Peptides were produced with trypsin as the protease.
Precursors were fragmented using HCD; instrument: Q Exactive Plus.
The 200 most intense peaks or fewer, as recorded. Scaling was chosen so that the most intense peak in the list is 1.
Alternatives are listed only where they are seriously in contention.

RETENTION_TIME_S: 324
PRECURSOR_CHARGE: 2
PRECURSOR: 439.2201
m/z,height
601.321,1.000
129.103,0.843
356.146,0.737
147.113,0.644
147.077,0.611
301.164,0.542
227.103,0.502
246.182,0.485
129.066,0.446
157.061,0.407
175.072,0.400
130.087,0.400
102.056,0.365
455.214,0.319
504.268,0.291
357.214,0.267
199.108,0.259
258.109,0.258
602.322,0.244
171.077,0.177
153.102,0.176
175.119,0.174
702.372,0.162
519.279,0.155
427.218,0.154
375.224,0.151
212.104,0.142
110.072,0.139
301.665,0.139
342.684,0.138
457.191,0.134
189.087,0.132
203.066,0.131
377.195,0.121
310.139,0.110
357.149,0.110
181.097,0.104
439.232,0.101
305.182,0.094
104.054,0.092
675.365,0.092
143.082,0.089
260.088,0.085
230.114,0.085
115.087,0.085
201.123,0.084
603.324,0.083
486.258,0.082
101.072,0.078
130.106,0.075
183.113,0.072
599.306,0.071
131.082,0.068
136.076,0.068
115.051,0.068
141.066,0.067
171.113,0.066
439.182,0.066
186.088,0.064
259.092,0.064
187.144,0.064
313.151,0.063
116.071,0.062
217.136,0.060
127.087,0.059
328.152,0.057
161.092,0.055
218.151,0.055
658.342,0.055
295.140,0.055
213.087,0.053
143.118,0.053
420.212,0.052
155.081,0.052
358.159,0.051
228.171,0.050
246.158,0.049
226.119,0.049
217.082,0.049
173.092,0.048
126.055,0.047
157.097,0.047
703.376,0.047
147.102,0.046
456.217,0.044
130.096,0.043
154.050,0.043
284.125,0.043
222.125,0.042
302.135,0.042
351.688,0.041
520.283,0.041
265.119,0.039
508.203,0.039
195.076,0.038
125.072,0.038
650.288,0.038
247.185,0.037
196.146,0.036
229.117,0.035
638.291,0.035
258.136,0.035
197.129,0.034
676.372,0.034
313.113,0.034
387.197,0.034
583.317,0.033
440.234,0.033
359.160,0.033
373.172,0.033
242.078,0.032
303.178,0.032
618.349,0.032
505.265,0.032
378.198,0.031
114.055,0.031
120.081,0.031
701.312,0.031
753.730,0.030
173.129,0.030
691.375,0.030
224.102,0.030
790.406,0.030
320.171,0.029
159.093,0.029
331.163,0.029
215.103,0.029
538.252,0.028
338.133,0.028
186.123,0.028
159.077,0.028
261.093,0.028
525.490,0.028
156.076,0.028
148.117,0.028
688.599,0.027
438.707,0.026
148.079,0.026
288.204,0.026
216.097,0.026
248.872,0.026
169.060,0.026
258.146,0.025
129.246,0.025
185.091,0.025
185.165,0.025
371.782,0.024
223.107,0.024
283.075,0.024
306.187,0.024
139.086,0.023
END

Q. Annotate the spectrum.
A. y1 +K 147.113; y2 +A 218.151; y3 +S 305.182; y4 +D 420.212; y5 +V 519.279; y6 +V 618.349; y7 +G 675.365; y8 +D 790.406; b2 +SD 203.066; b3 +G 260.088; y1-18 129.103; y1-17 130.087; y2-17 201.123; y6-17 601.321; y6-17^2 301.164; y7-17 658.342; b3-18 242.078; a2 175.072; internal-VDS-18 284.125; internal-VDS 302.135; y1 iso1 148.117; b3 iso1 261.093; y6-17^2 iso1 301.665; y3 iso1 306.187; y5 iso1 520.283; y6-17 iso1 602.322; y6-17 iso2 603.324; y7 iso1 676.372

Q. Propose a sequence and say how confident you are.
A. SDGVVDSAK (very likely, 90%)
Probably mixed in: SSTPEEVK, 2+, precursor 438.72. Ions: y2 246.182; b4 373.172; y3 375.224; y4 504.268; y6 702.372